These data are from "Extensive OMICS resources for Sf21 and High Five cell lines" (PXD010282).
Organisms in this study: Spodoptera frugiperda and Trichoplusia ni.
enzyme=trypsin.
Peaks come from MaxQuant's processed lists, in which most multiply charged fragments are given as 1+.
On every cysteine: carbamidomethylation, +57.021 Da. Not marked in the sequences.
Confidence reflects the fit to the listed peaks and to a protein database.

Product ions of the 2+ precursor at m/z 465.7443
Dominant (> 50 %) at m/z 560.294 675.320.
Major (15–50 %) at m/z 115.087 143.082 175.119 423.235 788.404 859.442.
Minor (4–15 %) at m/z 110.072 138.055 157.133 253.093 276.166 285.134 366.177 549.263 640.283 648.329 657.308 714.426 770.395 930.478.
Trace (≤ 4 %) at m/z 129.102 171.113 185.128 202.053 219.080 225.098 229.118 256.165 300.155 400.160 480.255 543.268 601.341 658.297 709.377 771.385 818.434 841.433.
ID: AALDHFTR - 0.99
PTMs: none
Calculated monoisotopic mass: 929.4719 Da
Share of listed intensity explained: 89%
Bond coverage: 7 of 7
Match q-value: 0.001
Peak assignments: immonium H = 110.072 | a2 = 115.087 | b2 = 143.082 | int AL-CO = 157.133 | y1 = 175.119 | int AL = 185.128 | int DH-CO = 225.098 | int LD = 229.118 | int DH = 253.093 | b3 = 256.165 | y2 = 276.166 | int HF = 285.134 | int ALD = 300.155 | int LDH = 366.177 | int DHF = 400.160 | y3 = 423.235 | y4-NH3 = 543.268 | y4 = 560.294 | y5-H2O = 657.308 | y5-NH3 = 658.297 | y5 = 675.320 | y6-H2O = 770.395 | y6-NH3 = 771.385 | y6 = 788.404 | y7-H2O = 841.433 | y7 = 859.442 | precursor = 930.478